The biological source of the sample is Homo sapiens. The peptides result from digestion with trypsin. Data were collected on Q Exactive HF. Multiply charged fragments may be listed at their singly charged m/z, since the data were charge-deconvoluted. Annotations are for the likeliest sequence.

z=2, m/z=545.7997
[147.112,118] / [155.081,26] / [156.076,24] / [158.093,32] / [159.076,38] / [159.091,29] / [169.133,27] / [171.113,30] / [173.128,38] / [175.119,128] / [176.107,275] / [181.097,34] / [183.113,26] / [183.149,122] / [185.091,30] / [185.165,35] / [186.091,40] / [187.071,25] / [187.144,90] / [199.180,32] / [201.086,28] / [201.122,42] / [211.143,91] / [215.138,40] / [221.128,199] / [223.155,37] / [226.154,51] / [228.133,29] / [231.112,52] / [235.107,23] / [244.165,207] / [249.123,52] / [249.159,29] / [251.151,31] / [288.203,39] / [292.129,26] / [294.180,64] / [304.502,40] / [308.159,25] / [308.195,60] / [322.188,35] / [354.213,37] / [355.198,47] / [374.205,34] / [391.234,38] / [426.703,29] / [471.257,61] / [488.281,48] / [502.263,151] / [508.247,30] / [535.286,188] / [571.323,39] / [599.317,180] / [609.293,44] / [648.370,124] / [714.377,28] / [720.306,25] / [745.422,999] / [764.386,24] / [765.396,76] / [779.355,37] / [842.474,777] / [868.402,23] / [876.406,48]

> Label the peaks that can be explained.
y1 = 147.11; int PI-CO = 183.15; int PI = 211.14; a2 = 221.13; y2-H2O = 226.15; b2-H2O = 231.11; y2 = 244.17; b2 = 249.12; int YQ = 292.13; int PPI = 308.20; y3-H2O = 354.21; y3-NH3 = 355.20; int PIY = 374.21; int PPIY = 471.26; int PIYQ = 502.26; y4 = 535.29; int PPIYQ = 599.32; y5 = 648.37; y6 = 745.42; y7 = 842.47

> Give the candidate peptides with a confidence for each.
FTPPIYQPK (0.99)

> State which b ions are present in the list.
b2.

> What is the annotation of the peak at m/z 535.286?
The peak at m/z 535.286 is y4: the last 4 residues (YQPK), charge 1+.

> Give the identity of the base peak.
Identity of m/z 745.422: y6 - the last 6 residues (PIYQPK), charge 1+.

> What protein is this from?
Large ribosomal subunit protein mL45 (MRPL45, Q9BRJ2), residues 41 to 49.